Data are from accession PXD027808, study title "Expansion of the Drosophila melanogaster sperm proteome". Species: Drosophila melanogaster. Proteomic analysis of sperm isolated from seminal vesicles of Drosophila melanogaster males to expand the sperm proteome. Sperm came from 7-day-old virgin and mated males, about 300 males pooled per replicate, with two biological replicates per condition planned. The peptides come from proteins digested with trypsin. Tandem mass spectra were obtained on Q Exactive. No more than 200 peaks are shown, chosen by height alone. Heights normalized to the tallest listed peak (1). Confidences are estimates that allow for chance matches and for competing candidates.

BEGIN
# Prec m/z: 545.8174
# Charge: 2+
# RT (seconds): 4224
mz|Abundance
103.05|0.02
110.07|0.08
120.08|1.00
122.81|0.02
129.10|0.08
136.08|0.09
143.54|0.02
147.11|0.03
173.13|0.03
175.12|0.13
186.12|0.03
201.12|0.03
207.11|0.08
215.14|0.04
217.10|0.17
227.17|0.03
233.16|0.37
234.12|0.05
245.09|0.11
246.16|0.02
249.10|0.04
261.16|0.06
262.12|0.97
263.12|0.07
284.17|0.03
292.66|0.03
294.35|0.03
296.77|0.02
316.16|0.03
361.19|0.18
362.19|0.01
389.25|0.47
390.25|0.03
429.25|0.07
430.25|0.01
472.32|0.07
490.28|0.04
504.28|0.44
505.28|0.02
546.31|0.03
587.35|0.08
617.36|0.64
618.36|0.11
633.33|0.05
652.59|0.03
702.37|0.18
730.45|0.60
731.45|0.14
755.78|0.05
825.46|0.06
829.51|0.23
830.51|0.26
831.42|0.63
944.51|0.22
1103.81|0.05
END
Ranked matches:
#1 FNVLLN[+0.9840]TIR	99%
Modified residues: deamidation on N6
Formula: C50H83N13O14
Mass error: +1.8 ppm
Share of listed intensity explained: 65%
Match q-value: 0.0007
Protein: Dynein axonemal heavy chain 7 (Dhc36C, A0A6H2EJG3)
Organism: Drosophila melanogaster
Residues whose order the peaks leave open: F1-N2, T7-I8
Fragment matches: 120.08 Imm-F | 175.12 y1 | 215.14 internal-TI | 234.12 a2 | 245.09 b2-NH3 | 262.12 b2 | 263.12 b2 13C | 361.19 b3 | 362.19 b3 13C | 389.25 y3 | 390.25 y3 13C | 504.28 y4 | 505.28 y4 13C | 587.35 b5 | 617.36 y5 | 618.36 y5 13C | 702.37 b6 | 730.45 y6 | 731.45 y6 13C | 829.51 y7